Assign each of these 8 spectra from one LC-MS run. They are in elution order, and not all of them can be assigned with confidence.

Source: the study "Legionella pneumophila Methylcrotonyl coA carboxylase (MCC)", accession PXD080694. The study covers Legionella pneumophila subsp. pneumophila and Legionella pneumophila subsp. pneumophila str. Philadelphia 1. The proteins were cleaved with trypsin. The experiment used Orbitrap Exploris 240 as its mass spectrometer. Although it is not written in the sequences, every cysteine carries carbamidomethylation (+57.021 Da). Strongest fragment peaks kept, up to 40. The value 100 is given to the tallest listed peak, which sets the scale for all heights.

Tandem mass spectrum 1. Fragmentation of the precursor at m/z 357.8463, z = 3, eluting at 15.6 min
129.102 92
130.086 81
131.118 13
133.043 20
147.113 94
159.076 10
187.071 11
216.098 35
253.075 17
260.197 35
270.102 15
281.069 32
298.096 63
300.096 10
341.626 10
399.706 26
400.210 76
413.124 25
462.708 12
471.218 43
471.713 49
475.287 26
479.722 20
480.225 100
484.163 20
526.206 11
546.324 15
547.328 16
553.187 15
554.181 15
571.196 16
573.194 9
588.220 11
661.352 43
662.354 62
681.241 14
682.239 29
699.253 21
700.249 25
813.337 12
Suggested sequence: LCHDASQIK (0.99)
Measured neutral mass: 1070.517 Da
Stretches of unproven order: S6-Q7
Peak annotations: 147.11 y1 | 260.20 y2 | 475.29 y4 | 546.32 y5 | 661.35 y6 | 399.71 y7++ | 479.72 y8++ | 526.21 b4 | 129.10 y1-H2O | 130.09 y1-NH3 | 413.12 int CHD | 484.16 int CHDA | 133.04 imm(C(cam))

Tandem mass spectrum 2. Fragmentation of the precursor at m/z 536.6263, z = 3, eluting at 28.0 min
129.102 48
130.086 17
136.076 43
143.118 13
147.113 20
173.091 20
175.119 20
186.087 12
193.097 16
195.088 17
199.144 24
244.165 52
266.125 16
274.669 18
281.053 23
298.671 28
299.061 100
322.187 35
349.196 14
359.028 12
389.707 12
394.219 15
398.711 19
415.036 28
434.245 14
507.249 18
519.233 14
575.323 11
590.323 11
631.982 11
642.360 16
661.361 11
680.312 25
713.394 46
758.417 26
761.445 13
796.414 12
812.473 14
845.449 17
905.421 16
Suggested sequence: HGAKMVTAVANANVPK (0.99)
Measured neutral mass: 1606.857 Da
Stretches of unproven order: H1-G2, M5-A8, N11-V14
Peak annotations: 147.11 y1 | 244.17 y2 | 642.36 y6 | 713.39 y7 | 812.47 y8 | 195.09 b2 | 266.13 b3 | 394.22 b4 | 796.41 b8 | 398.71 b8++ | 129.10 y1-H2O | 130.09 y1-NH3 | 507.25 b5-H2O | 389.71 b8-H2O++

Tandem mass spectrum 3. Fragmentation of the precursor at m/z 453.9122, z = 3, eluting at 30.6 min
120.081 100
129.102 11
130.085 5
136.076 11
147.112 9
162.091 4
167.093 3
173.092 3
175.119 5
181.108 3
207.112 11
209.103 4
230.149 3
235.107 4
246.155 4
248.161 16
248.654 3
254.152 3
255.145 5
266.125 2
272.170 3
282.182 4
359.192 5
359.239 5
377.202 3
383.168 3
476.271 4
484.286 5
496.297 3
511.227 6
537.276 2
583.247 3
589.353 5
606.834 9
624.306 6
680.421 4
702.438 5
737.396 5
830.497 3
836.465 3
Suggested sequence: FSGTHQILVETK (0.50); alternatively FSGTHQIIVETK (0.50)
Measured neutral mass: 1358.715 Da
Peak annotations for the leading candidate: 147.11 y1 | 248.16 y2 | 377.20 y3 | 476.27 y4 | 589.35 y5 | 702.44 y6 | 830.50 y7 | 484.29 y8++ | 606.83 y11++ | 235.11 b2 | 129.10 y1-H2O | 130.09 y1-NH3 | 230.15 y2-H2O | 359.19 y3-H2O | 207.11 a2 | 266.13 int HQ | 383.17 int SGTH | 120.08 imm(F)

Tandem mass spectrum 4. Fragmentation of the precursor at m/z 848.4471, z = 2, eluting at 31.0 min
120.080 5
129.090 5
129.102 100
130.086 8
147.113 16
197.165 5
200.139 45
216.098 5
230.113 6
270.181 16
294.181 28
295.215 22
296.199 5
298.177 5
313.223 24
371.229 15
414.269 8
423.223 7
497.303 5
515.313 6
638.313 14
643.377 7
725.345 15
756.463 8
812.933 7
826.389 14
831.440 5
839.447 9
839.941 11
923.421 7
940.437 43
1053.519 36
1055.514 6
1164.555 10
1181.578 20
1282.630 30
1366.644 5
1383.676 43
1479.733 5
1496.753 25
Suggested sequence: AKLTTQINTSSQEFK (0.99)
Measured neutral mass: 1694.880 Da
Stretches of unproven order: S11-Q12
Peak annotations: 147.11 y1 | 294.18 y2 | 423.22 y3 | 638.31 y5 | 725.35 y6 | 826.39 y7 | 940.44 y8 | 1053.52 y9 | 1181.58 y10 | 1282.63 y11 | 1383.68 y12 | 1496.75 y13 | 812.93 y14++ | 200.14 b2 | 313.22 b3 | 414.27 b4 | 515.31 b5 | 643.38 b6 | 756.46 b7 | 129.10 y1-H2O | 130.09 y1-NH3 | 1164.56 y10-NH3 | 1366.64 y12-NH3 | 1479.73 y13-NH3 | 295.22 b3-H2O | 296.20 b3-NH3 | 497.30 b5-H2O | 839.45 prec-H2O++ | 839.94 prec-NH3++ | 216.10 int NT | 230.11 int TQ | 120.08 imm(F)

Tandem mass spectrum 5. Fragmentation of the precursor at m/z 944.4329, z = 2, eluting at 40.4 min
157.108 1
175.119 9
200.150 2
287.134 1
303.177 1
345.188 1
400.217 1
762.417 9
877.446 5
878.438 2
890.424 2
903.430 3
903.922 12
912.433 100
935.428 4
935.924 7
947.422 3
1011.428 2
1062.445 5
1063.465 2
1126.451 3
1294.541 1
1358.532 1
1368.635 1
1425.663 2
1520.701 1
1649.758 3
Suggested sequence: RESM[Oxidation]ASFADDTMIIER (0.90)
Measured neutral mass: 1886.851 Da
Stretches of unproven order: R1-M4, A5-D9, T11-M12, I13-E15
Peak annotations: 175.12 y1 | 762.42 y6 | 877.45 y7 | 1368.64 y12 | 1011.43 b9 | 1126.45 b10 | 1358.53 b12 | 157.11 y1-H2O | 287.13 y2-NH3 | 400.22 y3-NH3 | 947.42 b9-CH4SO | 1062.45 b10-CH4SO | 1294.54 b12-CH4SO | 1520.70 b14-CH4SO | 345.19 a3 | 912.43 prec-CH4SO++ | 935.43 prec-H2O++ | 935.92 prec-NH3++

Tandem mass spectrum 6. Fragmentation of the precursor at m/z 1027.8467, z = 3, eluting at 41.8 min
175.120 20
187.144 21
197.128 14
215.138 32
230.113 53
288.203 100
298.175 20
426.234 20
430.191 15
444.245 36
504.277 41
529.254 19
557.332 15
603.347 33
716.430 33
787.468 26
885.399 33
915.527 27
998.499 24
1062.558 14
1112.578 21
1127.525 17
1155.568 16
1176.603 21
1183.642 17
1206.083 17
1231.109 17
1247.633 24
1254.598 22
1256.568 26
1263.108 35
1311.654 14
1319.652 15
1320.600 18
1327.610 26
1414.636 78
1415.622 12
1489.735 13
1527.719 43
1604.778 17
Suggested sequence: LTTQINTSSQEFKNNQANM[Oxidation]QALVTDLR (0.99)
Measured neutral mass: 3080.518 Da
Stretches of unproven order: L1-T2, T3-Q4, S8-N14, N15-Q16, T24-D25
Peak annotations: 175.12 y1 | 288.20 y2 | 504.28 y4 | 603.35 y5 | 716.43 y6 | 787.47 y7 | 915.53 y8 | 1062.56 y9 | 1176.60 y10 | 1247.63 y11 | 1489.74 y13 | 1155.57 y20++ | 1206.08 y21++ | 1263.11 y22++ | 1319.65 y23++ | 215.14 b2 | 444.25 b4 | 557.33 b5 | 1183.64 y11-CH4SO | 1254.60 y22-NH3++ | 197.13 b2-H2O | 298.18 b3-H2O | 426.23 b4-H2O | 1231.11 b22-H2O++ | 187.14 a2 | 230.11 int TQ
Further peaks fit a co-eluting peptide: AATGEVISAEELGGAEVHCR, charge 2, m/z 1028.49; its peaks: 430.19 b5 | 885.40 y8 | 1127.53 y10 | 1256.57 y11 | 1327.61 y12 | 1414.64 y13 | 1527.72 y14

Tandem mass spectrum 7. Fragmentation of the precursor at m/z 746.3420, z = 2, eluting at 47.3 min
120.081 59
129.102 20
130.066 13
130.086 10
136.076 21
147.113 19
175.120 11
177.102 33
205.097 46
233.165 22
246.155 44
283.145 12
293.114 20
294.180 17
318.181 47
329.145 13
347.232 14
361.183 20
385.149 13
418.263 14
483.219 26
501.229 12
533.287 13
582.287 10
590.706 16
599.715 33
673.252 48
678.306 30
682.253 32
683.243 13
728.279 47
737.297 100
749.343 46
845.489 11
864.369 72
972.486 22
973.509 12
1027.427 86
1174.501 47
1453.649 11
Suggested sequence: GFLFYDATTDDAR (0.99)
Measured neutral mass: 1490.669 Da
Stretches of unproven order: G1-F2, T8-D10
Peak annotations: 175.12 y1 | 246.16 y2 | 361.18 y3 | 678.31 y6 | 749.34 y7 | 864.37 y8 | 1027.43 y9 | 1174.50 y10 | 205.10 b2 | 318.18 b3 | 177.10 a2 | 120.08 imm(F) | 136.08 imm(Y)

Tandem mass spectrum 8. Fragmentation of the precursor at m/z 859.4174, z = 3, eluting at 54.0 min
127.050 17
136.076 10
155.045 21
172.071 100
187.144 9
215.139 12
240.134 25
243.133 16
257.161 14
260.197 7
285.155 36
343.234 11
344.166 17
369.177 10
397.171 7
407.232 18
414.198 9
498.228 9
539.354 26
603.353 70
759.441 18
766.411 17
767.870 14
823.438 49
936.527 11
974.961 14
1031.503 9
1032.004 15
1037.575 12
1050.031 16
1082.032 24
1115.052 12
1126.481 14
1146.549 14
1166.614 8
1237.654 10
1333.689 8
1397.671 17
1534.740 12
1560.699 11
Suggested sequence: GNLETIDDALHCAETLGYPVM[Oxidation]LK (0.99)
Measured neutral mass: 2575.230 Da
Stretches of unproven order: G1-N2, D7-L10, P19-V20, L22-K23
Peak annotations: 260.20 y2 | 407.23 y3 | 603.35 y5 | 766.41 y6 | 823.44 y7 | 936.53 y8 | 1037.58 y9 | 1166.61 y10 | 1237.65 y11 | 1397.67 y12 | 1534.74 y13 | 767.87 y13++ | 974.96 y17++ | 1031.50 y18++ | 1082.03 y19++ | 1146.55 y20++ | 172.07 b2 | 285.16 b3 | 414.20 b4 | 343.23 y3-CH4SO | 539.35 y5-CH4SO | 759.44 y7-CH4SO | 1333.69 y12-CH4SO | 1050.03 y19-CH4SO++ | 155.05 b2-NH3 | 397.17 b4-NH3 | 257.16 a3 | 187.14 int TI-CO | 215.14 int TI | 243.13 int LE | 344.17 int PVM[Oxidation] | 136.08 imm(Y) | 1032.00 y18++ isotope